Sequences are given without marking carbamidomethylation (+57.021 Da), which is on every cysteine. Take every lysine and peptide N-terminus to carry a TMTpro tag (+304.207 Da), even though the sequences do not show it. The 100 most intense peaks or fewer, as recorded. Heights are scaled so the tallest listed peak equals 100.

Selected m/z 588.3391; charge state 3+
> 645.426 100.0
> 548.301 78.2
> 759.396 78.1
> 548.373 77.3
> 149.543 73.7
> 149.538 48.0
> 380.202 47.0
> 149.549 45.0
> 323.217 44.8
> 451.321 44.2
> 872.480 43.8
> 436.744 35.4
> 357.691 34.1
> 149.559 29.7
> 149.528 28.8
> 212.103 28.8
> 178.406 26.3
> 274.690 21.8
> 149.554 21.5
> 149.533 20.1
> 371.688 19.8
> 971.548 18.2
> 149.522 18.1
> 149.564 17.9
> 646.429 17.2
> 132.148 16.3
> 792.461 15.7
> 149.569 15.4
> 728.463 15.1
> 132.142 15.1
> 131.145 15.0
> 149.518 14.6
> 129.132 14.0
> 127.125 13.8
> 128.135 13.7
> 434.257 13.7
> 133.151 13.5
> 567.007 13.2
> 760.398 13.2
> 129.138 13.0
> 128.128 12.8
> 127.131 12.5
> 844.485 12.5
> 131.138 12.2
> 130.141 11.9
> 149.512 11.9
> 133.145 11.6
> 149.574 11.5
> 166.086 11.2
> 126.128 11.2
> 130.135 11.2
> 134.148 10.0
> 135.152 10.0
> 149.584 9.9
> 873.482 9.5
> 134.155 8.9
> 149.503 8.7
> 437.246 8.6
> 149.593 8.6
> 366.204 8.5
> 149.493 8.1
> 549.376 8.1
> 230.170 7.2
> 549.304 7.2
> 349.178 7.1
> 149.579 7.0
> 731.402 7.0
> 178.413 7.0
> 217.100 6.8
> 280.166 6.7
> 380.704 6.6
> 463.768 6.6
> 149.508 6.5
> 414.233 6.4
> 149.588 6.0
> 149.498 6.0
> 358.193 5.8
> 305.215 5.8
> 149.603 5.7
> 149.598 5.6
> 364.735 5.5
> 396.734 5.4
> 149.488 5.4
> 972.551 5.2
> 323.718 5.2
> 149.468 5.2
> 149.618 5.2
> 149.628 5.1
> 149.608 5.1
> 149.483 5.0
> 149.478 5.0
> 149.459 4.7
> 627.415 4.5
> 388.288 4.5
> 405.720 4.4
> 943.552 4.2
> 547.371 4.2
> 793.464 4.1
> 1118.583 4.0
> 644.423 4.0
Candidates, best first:
1. ENPNLVM(+15.99)PPK - 0.99
Modified residues: oxidation on M7
Formula: C66[13C]14H133N15[15N]4O22S
Error: +0.6 ppm
Matched intensity: 54%
Backbone bonds with an ion: 8 of 9
Source protein: Protein flightless-1 homolog (FLII, Q13045)
Location: 372-381
Organism: Homo sapiens
Peak identities: reporter (126.128) | reporter (127.125) | reporter (127.131) | reporter (128.128) | reporter (128.135) | reporter (129.132) | reporter (129.138) | reporter (130.135) | reporter (130.141) | reporter (131.138) | reporter (131.145) | reporter (132.142) | reporter (132.148) | reporter (133.145) | reporter (133.151) | reporter (134.148) | reporter (134.155) | reporter (135.152) | y(2)++ (274.690) | cleaved tag (305.215) | y(3)++ (323.217) | y(3)++ isotope (323.718) | y(4)-CH4SO++ (364.735) | y(4)++ (396.734) | b(1) (434.257) | y(1) (451.321) | b(2) (548.301) | y(2) (548.373) | b(2) isotope (549.304) | y(2) isotope (549.376) | parent-CH4SO+++ (567.007) | y(3)-H2O (627.415) | y(3) (645.426) | y(3) isotope (646.429) | y(4)-CH4SO (728.463) | a(4) (731.402) | b(4) (759.396) | b(4) isotope (760.398) | y(4) (792.461) | y(4) isotope (793.464) | a(5) (844.485) | b(5) (872.480) | b(5) isotope (873.482) | a(6) (943.552) | b(6) (971.548) | b(6) isotope (972.551) | b(7) (1118.583)

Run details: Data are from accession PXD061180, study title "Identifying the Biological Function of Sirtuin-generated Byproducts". The biological source of the sample is Homo sapiens. Conditions of this sample: strain: HCT116; material: cell lysate; extract: soluble fraction after 48-58 °C heat gradient; multiplexed treatments: water control, O-acetyl-ADP-ribose, ADP-ribose, nicotinamide, NAD, AMP (1 mM each). The proteins underwent trypsin digestion. Instrument and fragmentation method: Orbitrap Fusion Lumos, HCD.